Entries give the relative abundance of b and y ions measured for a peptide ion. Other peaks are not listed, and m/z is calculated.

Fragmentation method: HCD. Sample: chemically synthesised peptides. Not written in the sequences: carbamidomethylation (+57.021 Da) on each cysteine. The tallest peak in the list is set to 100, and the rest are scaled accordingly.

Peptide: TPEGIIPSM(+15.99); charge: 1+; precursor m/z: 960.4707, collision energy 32
```
498.256,100.00 [b5+]
350.138,91.99 [y3+]
611.340,42.99 [b6+]
385.172,40.99 [b4+]
463.222,24.00 [y4+]
253.085,20.00 [y2+]
166.053,11.00 [y1+]
199.108,10.00 [b2+]
328.150,7.00 [b3+]
633.328,1.00 [y6+]
```

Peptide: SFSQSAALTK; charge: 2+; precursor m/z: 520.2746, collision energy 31
```
805.441,100.00 [y8+]
590.351,66.02 [y6+]
235.108,54.00 [b2+]
718.409,21.00 [y7+]
248.160,17.00 [y2+]
503.319,13.00 [y5+]
361.245,10.00 [y3+]
322.140,9.00 [b3+]
432.282,9.00 [y4+]
147.113,7.00 [y1+]
476.759,4.00 [y9++]
403.224,2.00 [y8++]
359.708,1.00 [y7++]
450.198,1.00 [b4+]
```

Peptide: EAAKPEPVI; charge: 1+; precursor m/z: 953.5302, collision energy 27
```
554.318,100.00 [y5+]
328.223,68.02 [y3+]
626.314,49.00 [b6+]
822.436,23.00 [b8+]
497.272,12.00 [b5+]
272.124,11.00 [b3+]
400.219,11.00 [b4+]
753.451,11.00 [y7+]
201.087,8.00 [b2+]
```

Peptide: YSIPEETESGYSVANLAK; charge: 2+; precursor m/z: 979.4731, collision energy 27
```
797.883,100.00 [y15++]
1594.760,28.00 [y15+]
854.425,12.00 [y16++]
1009.531,12.00 [y10+]
1239.622,10.00 [y12+]
1368.664,10.00 [y13+]
922.499,9.00 [y9+]
1138.574,8.00 [y11+]
251.103,6.00 [b2+]
516.314,6.00 [y5+]
702.414,6.00 [y7+]
1497.707,4.00 [y14+]
218.150,3.00 [y2+]
445.277,3.00 [y4+]
865.478,3.00 [y8+]
615.382,1.00 [y6+]
```

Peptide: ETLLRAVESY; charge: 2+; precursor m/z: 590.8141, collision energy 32
```
182.081,100.00 [y1+]
269.113,75.98 [y2+]
912.515,71.00 [b8+]
950.531,39.99 [y8+]
783.472,35.01 [b7+]
837.446,32.01 [y7+]
999.547,31.01 [b9+]
724.362,26.00 [y6+]
1051.578,11.00 [y9+]
613.367,8.00 [b5+]
```